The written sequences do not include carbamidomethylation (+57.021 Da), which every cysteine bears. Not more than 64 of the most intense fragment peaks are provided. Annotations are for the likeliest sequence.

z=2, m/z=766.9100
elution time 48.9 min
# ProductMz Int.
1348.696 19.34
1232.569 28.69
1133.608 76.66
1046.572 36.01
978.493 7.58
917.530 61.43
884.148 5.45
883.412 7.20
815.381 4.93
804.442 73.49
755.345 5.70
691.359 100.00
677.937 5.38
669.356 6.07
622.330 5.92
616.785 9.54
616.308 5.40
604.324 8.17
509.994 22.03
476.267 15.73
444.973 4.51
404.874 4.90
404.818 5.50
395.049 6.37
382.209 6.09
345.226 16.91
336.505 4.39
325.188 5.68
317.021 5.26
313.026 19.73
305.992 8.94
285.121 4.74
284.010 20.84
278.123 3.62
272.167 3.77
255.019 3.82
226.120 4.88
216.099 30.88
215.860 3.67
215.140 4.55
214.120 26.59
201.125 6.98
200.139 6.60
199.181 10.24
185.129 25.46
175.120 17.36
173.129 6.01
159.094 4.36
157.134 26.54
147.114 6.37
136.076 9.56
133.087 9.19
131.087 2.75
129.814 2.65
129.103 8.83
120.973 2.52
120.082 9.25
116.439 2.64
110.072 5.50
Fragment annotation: 157.13 (a2), 173.13 (int(LS-CO)), 175.12 (y1), 185.13 (b2), 201.13 (int(LS)), 216.10 (int(SQ)), 345.23 (y3), 382.21 (b4-H2O), 476.27 (y4), 604.32 (y5), 622.33 (y11-H2O++), 691.36 (y6), 804.44 (y7), 917.53 (y8), 1046.57 (y9), 1133.61 (y10), 1348.70 (y12)
Top candidate: ALSQSQ(deam)LISQMGIR
Probability: 99%
Precursor error: +1.7 ppm | Backbone bonds with an ion: 10 of 13 | Protein match: TOX high mobility group box family member 2 (TOX2, Q96NM4) | Measured neutral mass: 1531.805 Da | Order not fixed by the main ion series: A1-L2, S3-Q4, G12-I13

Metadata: The origin of the sample is Homo sapiens. Peptide fragmentation: HCD.